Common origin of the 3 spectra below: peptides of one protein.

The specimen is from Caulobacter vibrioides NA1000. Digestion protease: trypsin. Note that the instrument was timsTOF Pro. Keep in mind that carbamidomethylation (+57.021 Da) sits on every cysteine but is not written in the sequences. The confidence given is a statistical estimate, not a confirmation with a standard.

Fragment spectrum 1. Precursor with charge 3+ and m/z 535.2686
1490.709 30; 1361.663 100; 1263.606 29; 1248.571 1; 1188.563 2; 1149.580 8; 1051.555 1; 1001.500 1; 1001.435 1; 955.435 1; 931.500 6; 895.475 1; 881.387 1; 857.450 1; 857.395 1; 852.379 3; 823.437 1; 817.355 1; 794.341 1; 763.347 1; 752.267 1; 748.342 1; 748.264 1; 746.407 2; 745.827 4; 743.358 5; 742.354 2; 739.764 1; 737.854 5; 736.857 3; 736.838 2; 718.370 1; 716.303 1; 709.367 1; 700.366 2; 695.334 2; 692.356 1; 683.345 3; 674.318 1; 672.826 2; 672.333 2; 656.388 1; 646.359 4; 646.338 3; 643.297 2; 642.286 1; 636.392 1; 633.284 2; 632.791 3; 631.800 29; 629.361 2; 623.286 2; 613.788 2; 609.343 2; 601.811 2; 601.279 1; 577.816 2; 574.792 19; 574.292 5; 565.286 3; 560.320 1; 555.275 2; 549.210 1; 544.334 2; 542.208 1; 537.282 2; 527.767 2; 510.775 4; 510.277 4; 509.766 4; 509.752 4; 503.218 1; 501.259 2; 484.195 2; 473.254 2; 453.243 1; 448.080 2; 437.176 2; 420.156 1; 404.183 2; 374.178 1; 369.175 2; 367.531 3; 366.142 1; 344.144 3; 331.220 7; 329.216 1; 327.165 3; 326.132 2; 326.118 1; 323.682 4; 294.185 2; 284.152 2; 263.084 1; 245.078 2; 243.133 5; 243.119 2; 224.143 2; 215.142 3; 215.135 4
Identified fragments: 331.220 y2, 646.359 y5, 323.682 y5 2+, 931.500 y8, 509.766 y9 2+, 574.292 y10 2+, 631.800 y11 2+, 1361.663 y12, 1490.709 y13, 243.133 b2, 857.450 y7-NH3, 1001.500 y9-NH3, 501.259 y9-NH3 2+, 565.286 y10-H2O 2+, 623.286 y11-NH3 2+, 672.333 y12-H2O 2+, 672.826 y12-NH3 2+, 736.857 y13-H2O 2+, 215.142 a2, 245.078 internal DE, 326.132 internal EVD-H2O, 344.144 internal EVD
Leading candidate: LEVDESGLDSLDRR (99%)

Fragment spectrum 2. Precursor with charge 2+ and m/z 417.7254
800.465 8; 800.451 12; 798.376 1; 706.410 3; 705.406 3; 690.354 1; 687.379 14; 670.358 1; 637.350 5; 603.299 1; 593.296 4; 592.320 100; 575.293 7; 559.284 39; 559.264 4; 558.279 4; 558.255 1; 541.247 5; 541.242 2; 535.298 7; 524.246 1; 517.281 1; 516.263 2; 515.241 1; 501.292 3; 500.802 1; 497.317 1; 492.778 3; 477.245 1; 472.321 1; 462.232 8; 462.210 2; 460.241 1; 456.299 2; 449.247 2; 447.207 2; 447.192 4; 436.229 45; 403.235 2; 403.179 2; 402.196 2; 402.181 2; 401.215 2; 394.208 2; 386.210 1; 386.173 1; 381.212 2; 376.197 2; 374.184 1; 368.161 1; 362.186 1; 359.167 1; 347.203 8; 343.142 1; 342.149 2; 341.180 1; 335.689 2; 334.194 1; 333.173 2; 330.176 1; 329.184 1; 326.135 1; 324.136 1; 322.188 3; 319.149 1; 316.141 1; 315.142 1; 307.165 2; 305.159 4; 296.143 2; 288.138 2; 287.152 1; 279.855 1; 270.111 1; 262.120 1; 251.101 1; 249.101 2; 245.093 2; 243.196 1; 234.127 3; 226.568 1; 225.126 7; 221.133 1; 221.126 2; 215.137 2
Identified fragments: 322.188 y2, 436.229 y3, 535.298 y4, 592.320 y5, 705.406 y6, 305.159 y2-NH3, 575.293 y5-NH3, 225.126 b2-H2O, 381.212 b4-H2O, 215.137 a2, 262.120 internal NF
Leading candidate: ELGVNFR (99%)
Probable second peptide in the scan: TFSIIKPDATR, 3+, precursor 416.90. Ions: 347.203 y3, 462.232 y4, 559.284 y5, 687.379 y6, 800.465 y7

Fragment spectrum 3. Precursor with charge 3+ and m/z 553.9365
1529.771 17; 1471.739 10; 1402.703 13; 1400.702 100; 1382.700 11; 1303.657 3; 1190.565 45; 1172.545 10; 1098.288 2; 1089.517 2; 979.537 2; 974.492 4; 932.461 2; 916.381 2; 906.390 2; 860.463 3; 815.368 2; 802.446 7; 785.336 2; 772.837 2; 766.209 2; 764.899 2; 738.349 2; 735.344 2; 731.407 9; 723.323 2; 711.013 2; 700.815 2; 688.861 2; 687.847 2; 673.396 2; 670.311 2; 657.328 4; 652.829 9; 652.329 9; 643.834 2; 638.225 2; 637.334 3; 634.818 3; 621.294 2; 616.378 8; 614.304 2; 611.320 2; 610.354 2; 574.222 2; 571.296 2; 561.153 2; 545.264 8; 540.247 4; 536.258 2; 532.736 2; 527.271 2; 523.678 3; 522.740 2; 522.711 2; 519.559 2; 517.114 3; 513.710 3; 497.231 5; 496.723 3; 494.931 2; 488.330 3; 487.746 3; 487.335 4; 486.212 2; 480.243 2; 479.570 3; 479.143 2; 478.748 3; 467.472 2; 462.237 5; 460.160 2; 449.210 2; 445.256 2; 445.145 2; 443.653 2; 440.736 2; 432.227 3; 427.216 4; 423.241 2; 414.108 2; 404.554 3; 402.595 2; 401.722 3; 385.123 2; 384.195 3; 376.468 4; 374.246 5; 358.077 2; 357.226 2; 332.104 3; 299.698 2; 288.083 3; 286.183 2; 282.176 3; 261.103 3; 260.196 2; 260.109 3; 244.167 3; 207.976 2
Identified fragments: 374.246 y3, 487.335 y4, 244.167 y4 2+, 616.378 y5, 731.407 y6, 802.446 y7, 401.722 y7 2+, 974.492 y9, 487.746 y9 2+, 1089.517 y10, 545.264 y10 2+, 1190.565 y11, 1303.657 y12, 652.329 y12 2+, 1400.702 y13, 1471.739 y14, 764.899 y15 2+, 260.109 b3, 571.296 b6, 286.183 y2-NH3, 357.226 y3-NH3, 478.748 y9-H2O 2+, 536.258 y10-H2O 2+, 1172.545 y11-H2O, 1382.700 y13-H2O, 288.083 internal DDG, 427.216 internal PLTD, 652.829 y12 2+ isotope
Leading candidate: MGAPLTDDGADEIAKR (99%)

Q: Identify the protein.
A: Holliday junction branch migration complex subunit RuvB (ruvB, B8H454).

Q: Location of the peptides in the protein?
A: ELGVNFR (76-82), MGAPLTDDGADEIAKR (198-213), LEVDESGLDSLDRR (252-265).

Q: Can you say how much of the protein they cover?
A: They cover 37 of 346 residues (11%).